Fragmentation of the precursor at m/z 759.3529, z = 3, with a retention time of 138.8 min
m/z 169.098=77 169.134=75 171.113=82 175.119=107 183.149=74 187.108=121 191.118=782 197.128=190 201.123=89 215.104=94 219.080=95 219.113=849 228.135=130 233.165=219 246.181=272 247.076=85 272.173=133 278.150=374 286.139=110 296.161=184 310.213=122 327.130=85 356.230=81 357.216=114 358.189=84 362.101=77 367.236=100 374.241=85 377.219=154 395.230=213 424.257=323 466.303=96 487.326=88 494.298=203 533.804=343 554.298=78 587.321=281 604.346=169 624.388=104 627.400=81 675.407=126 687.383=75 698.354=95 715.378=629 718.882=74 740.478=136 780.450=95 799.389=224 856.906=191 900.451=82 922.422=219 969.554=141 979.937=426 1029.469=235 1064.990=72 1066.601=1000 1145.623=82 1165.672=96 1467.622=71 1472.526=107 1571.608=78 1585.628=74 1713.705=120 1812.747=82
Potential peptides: {"FAVDMDC(+57.02)YQ(+0.98)FRPEEIQVK": "strong"}
PTMs: carbamidomethylation on C7 and deamidation on Q9
Chemical formula: C101H150N24O32S2
Calculated mass: 2275.0289 Da
Precursor error: +3.5 ppm
Explained intensity: 34%
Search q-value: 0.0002
Protein: SHSP domain-containing protein (hsp-43, B0M0L8)
Location: 114-131
Taxon: Caenorhabditis elegans
Observed mass: 2275.037 Da
Assignments:
m/z 169.098=77[?] 169.134=75[?] 171.113=82[?] 175.119=107[?] 183.149=74[?] 187.108=121[?] 191.118=782[a2] 197.128=190[?] 201.123=89[?] 215.104=94[?] 219.080=95[?] 219.113=849[b2] 228.135=130[?] 233.165=219[?] 246.181=272[y2] 247.076=85[?] 272.173=133[?] 278.150=374[?] 286.139=110[int(AVD)] 296.161=184[?] 310.213=122[?] 327.130=85[?] 356.230=81[y3-H2O] 357.216=114[y3-NH3] 358.189=84[?] 362.101=77[int(DMD)] 367.236=100[?] 374.241=85[y3] 377.219=154[?] 395.230=213[?] 424.257=323[?] 466.303=96[?] 487.326=88[y4] 494.298=203[?] 533.804=343[?] 554.298=78[?] 587.321=281[?] 604.346=169[?] 624.388=104[?] 627.400=81[?] 675.407=126[?] 687.383=75[?] 698.354=95[?] 715.378=629[?] 718.882=74[?] 740.478=136[?] 780.450=95[?] 799.389=224[y12^2] 856.906=191[y13^2] 900.451=82[?] 922.422=219[y14^2] 969.554=141[?] 979.937=426[y15^2] 1029.469=235[y16^2] 1064.990=72[y17^2] 1066.601=1000[?] 1145.623=82[y9] 1165.672=96[?] 1467.622=71[?] 1472.526=107[?] 1571.608=78[?] 1585.628=74[?] 1713.705=120[?] 1812.747=82[?]

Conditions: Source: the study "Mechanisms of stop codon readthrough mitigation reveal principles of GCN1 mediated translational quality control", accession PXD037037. Organisms in this study: Caenorhabditis elegans and Homo sapiens. The digesting enzyme was trypsin. Recorded with HCD fragmentation (instrument: Q Exactive HF).